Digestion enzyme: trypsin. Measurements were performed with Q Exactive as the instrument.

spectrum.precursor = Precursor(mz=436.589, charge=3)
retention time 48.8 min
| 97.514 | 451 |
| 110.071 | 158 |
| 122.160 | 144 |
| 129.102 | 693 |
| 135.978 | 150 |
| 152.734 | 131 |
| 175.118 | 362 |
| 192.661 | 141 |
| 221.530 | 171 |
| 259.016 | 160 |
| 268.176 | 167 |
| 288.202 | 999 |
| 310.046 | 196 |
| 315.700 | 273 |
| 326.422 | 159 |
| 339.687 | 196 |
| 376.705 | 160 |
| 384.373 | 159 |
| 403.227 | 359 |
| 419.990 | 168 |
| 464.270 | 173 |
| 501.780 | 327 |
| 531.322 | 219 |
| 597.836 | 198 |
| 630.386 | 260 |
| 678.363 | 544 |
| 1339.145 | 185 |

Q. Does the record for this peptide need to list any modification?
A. No modification to report.

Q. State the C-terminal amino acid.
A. Arginine (R).

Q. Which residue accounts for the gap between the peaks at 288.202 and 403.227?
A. The gap comes to 115.025. The residue that fits is aspartate (D), residue mass 115.027.

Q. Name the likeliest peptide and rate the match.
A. IGRHVDVKDLR
Confidence: 99%

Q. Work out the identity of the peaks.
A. 110.071 (H immonium); 175.118 (y_1+); 288.202 (y_2+); 315.700 (y_5++); 339.687 (b_6++); 403.227 (y_3+); 464.270 (b_4+); 501.780 (b_9-H2O++); 531.322 (y_4+); 597.836 (y_10++); 630.386 (y_5+); 678.363 (b_6+)

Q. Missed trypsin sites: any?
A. Missed after R3 and K8; count 2.

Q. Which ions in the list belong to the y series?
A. y1, y2, y3, y4, y5 and y10.